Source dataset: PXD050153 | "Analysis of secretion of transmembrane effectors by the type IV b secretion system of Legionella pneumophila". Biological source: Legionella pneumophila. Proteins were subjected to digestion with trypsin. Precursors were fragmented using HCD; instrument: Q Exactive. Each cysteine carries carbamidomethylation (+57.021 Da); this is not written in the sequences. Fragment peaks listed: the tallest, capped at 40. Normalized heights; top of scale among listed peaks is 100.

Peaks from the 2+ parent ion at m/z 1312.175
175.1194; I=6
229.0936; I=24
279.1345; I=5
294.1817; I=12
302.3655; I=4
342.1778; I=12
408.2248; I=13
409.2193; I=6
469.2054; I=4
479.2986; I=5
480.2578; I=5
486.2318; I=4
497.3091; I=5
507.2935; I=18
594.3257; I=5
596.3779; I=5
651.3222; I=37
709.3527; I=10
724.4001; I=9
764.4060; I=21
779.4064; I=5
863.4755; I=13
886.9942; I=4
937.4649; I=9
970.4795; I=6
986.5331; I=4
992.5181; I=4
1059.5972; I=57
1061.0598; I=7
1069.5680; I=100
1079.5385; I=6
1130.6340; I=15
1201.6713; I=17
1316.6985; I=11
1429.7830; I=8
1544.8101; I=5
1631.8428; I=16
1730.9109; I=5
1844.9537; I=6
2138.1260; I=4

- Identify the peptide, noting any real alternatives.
  NNIGSPPVNVSDLDAAPVVIGNASFR (probable, 90%)

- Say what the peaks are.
  * 1069.5680 = y21++
* 1059.5972 = y10
* 651.3222 = y6
* 229.0936 = b2
* 764.4060 = y7
* 507.2935 = int. PPVNV
* 1201.6713 = y12
* 1631.8428 = y16
* 1130.6340 = y11
* 408.2248 = int. PPVN
* 863.4755 = y8
* 342.1778 = b3
* 294.1817 = int. PPV
* 1316.6985 = y13
* 1429.7830 = y14
* 1061.0598 = y21-NH3++
* 1844.9537 = y18
* 409.2193 = y3
* 175.1194 = y1
* 594.3257 = int. PPVNVS
* 480.2578 = y4
* 779.4064 = b8
* 1544.8101 = y15
* 1730.9109 = y17
* 992.5181 = b10
* 469.2054 = b5-NH3
* 2138.1260 = y21
* 486.2318 = b5

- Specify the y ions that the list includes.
  y1, y3, y4, y6, y7, y8, y10, y11, y12, y13, y14, y15, y16, y17, y18 and y21.

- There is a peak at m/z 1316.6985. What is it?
  The ion y13 accounts for m/z 1316.6985: the last 13 residues (DAAPVVIGNASFR), charge 1+.